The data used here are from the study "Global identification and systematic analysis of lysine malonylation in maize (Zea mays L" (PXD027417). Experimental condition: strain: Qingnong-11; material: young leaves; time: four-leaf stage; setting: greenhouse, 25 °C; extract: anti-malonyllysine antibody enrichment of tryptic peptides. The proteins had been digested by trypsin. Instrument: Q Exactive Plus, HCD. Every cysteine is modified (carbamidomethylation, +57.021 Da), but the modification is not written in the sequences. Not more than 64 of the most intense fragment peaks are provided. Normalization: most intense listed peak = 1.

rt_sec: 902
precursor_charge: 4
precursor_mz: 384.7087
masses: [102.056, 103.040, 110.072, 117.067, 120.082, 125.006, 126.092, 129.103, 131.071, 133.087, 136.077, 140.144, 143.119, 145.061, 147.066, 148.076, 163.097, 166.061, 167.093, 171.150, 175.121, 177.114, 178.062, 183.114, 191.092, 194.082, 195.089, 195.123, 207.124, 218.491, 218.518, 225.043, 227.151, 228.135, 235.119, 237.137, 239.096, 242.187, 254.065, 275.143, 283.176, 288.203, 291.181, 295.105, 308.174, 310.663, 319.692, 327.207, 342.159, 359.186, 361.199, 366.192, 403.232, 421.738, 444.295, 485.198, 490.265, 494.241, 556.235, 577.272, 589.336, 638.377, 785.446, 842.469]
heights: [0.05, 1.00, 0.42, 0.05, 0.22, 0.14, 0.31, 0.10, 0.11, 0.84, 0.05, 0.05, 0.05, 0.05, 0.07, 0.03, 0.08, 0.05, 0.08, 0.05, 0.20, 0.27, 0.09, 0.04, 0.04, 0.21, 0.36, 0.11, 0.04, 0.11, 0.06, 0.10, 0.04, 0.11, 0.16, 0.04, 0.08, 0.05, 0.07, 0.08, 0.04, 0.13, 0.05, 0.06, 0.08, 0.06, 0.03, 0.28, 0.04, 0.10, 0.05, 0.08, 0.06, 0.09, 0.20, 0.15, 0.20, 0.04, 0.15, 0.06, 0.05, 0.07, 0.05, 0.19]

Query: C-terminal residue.
Arginine, i.e. R.

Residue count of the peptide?
Its length is 14 residues.

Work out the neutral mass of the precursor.
Mass (neutral) 1534.806 Da, computed as (m/z − 1.00728) × 4.

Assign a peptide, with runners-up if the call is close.
- SGK[Malonyl]VVHGFGHGVLR | 99%

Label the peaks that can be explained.
110.072 -> H immonium; 117.067 -> a2; 120.082 -> F immonium; 145.061 -> b2; 175.121 -> y1; 288.203 -> y2; 291.181 -> y5++; 319.692 -> y6++; 342.159 -> int(HGF); 421.738 -> y8++; 444.295 -> y4; 490.265 -> y9++; 589.336 -> y11++; 638.377 -> y6; 785.446 -> y7; 842.469 -> y8